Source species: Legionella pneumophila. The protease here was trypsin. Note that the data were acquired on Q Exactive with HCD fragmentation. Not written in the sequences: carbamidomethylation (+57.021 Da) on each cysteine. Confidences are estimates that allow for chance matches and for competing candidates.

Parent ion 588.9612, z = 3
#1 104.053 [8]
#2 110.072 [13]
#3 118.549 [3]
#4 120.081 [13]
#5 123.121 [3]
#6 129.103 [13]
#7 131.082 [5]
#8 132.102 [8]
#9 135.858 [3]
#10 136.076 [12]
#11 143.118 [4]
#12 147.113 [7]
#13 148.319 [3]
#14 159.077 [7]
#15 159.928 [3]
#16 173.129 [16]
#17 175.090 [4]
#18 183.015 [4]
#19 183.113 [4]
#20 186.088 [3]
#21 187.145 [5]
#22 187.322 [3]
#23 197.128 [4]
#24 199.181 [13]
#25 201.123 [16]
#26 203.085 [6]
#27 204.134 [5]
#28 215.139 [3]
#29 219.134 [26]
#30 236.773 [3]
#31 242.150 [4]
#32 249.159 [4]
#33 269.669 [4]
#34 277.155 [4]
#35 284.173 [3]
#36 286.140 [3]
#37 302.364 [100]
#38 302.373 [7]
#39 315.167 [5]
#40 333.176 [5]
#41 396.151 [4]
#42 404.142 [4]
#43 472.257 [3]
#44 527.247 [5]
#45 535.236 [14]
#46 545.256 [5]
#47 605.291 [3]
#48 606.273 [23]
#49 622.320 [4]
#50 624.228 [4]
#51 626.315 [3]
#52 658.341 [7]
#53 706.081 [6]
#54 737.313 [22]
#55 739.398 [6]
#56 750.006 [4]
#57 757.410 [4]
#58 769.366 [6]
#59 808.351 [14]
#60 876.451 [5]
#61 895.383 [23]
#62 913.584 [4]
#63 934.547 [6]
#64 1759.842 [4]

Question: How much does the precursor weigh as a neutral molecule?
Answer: The calculation (m/z − 1.00728) × 3 returns 1763.862 Da.

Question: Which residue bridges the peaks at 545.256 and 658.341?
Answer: Observed 113.085, residue mass 113.084, matched to leucine or isoleucine (L/I).

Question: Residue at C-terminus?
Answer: Lysine, K.

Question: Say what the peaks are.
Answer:
mz,ion
147.113,y1 +K
204.134,y2 +G
333.176,y3 +E
535.236,y5 +SD
606.273,y6 +A
737.313,y7 +M
808.351,y8 +A
895.383,y9 +S
545.256,b5
658.341,b6 +I
757.410,b7 +V
129.103,y1-H2O
527.247,b5-H2O
739.398,b7-H2O
315.167,a3
104.053,imm M

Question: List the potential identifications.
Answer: LNDTTIVISAMASDEGK - 0.99

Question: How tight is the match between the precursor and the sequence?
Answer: Referenced to the computed m/z of 588.9610, the error is +0.4 ppm.